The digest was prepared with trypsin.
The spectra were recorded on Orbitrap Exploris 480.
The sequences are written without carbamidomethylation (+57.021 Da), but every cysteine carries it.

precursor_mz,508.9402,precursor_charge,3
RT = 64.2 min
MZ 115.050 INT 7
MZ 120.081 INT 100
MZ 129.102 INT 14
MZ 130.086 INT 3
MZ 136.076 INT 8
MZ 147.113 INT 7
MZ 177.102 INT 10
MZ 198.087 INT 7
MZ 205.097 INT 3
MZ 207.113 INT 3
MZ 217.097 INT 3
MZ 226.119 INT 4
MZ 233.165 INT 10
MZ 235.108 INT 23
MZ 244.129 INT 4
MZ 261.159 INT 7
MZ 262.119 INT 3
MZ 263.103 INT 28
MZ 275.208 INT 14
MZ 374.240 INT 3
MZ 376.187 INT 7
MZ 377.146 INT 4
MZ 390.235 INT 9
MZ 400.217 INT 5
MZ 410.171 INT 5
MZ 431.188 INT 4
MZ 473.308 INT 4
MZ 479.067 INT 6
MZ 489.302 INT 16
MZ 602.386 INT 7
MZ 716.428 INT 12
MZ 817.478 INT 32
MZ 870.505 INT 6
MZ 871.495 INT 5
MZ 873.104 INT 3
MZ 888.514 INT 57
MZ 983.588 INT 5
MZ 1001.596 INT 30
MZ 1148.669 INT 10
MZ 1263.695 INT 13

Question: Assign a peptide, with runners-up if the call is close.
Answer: GGFDFLATNIVDKK
Confidence: 0.99
Other candidates: n/a

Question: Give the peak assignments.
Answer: 120.081 immonium F, 888.514 y8, 817.478 y7, 1001.596 y9, 263.103 internal FD, 235.108 internal FD-28, 489.302 y4, 129.102 y1-18, 275.208 y2, 1263.695 y11, 716.428 y6, 233.165 internal FL-28, 1148.669 y10, 177.102 internal GF-28, 390.235 y3, 261.159 internal FL, 602.386 y5, 115.050 b2, 376.187 internal DFL, 147.113 y1, 870.505 y8-18, 871.495 y8-17, 983.588 y9-18, 410.171 internal FDF, 400.217 internal LATN, 244.129 internal DK, 377.146 b4, 262.119 b3, 130.086 y1-17, 205.097 internal GF

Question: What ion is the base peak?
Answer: m/z 120.081 is immonium F: the immonium ion of phenylalanine.